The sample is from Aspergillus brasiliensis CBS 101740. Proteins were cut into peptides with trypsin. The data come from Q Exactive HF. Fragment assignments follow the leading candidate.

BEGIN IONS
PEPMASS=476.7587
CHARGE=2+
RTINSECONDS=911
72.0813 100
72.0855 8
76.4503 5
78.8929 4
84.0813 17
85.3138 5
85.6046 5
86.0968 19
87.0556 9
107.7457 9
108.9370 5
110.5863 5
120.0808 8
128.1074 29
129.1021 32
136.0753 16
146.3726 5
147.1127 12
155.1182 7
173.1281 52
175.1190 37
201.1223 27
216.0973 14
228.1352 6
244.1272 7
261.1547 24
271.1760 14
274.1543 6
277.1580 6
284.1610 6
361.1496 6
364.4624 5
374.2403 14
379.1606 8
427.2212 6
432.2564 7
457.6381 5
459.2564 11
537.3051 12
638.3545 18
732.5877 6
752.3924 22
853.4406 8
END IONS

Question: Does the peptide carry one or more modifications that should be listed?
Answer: No, none to report.

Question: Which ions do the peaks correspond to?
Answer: 147.1127 (y1), 261.1547 (y2), 374.2403 (y3), 537.3051 (y4), 638.3545 (y5), 752.3924 (y6), 853.4406 (y7), 427.2212 (y7++), 201.1223 (b2), 129.1021 (y1-H2O), 244.1272 (y2-NH3), 173.1281 (a2), 216.0973 (int TN), 228.1352 (int LN), 361.1496 (int NTY-H2O), 379.1606 (int NTY), 72.0813 (immonium V), 84.0813 (immonium K-NH3), 86.0968 (immonium L/I), 87.0556 (immonium N), 136.0753 (immonium Y)

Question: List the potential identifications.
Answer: VTNTYLNK
Probability: 0.99

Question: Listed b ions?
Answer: b2.

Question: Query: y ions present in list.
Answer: y1, y2, y3, y4, y5, y6 and y7.